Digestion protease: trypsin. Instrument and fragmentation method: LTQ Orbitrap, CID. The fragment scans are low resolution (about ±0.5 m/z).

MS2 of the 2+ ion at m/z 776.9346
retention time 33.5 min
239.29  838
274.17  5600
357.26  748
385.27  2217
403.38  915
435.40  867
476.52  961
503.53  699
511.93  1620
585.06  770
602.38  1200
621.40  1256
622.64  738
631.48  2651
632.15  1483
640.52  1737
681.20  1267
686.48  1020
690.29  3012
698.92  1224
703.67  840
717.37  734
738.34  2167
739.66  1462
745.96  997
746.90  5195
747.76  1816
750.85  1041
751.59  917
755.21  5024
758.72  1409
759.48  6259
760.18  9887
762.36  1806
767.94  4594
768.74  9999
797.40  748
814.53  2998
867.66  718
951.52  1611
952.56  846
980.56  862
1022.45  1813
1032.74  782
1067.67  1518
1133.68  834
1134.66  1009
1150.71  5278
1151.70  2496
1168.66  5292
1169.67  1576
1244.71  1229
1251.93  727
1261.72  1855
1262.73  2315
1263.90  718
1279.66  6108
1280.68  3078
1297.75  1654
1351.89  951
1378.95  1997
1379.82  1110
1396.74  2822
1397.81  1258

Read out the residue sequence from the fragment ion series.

Precursor m/z = 776.9346, charge = 2+, neutral mass = 1551.855 Da.

Start at 19.018 (water plus a proton) and follow the y series from the C-terminus:
y2 274.17: +255.15 = possibly R + V
y3 403.38: +129.21 = E
y5 602.38: +199.00 = possibly A + K/Q
y7 867.66: +265.28 = possibly H + K/Q
y8 980.56: +112.90 = L/I
y9 1067.67: +87.11 = S
y10 1168.66: +100.99 = T
y11 1297.75: +129.09 = E
y12 1396.74: +98.99 = V
From the final y ion to the whole peptide (MH+): 156.12 = R

With a proton (1.007) as the starting point, the b ladder from the N-terminus reads:
b 385.27: +384.26 = a stretch of undetermined residues
b 686.48: +301.21 = possibly D + W
b 814.53: +128.05 = K/Q
b 951.52: +136.99 = H
b 1022.45: +70.93 = A
b 1150.71: +128.26 = K/Q
b 1279.66: +128.95 = E
Taking water and the last b ion from MH+ leaves 255.19 = possibly R + V

The steps fix RVETSL(K/Q)HA(K/Q)E[255.15 Da], where a mass stands for residues that they leave open. Any L could be I.

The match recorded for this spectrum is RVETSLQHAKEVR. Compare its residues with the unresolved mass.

255.15 = VR (calculated 255.170)
Whole peptide: calculated 1551.848 Da, measured 1551.855.

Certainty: 99%
Annotated peaks: 239.29: b2-NH3, 274.17: y2, 357.26: a3, 385.27: b3, 403.38: y3, 511.93: b9 2+, 585.06: y10 2+, 602.38: y5, 640.52: b11 2+ or y11-H2O 2+, 686.48: b6, 698.92: y12 2+, 767.94: p-H2O 2+, 768.74: p-NH3 2+, 797.40: b7-NH3, 814.53: b7, 867.66: y7, 951.52: b8, 952.56: b8 isotope, 980.56: y8, 1022.45: b9, 1067.67: y9, 1133.68: b10-NH3, 1150.71: b10, 1151.70: b10 isotope, 1168.66: y10, 1169.67: y10 isotope, 1261.72: b11-H2O, 1262.73: b11-NH3, 1263.90: b11-NH3 isotope, 1279.66: b11, 1280.68: b11 isotope, 1297.75: y11, 1396.74: y12, 1397.81: y12 isotope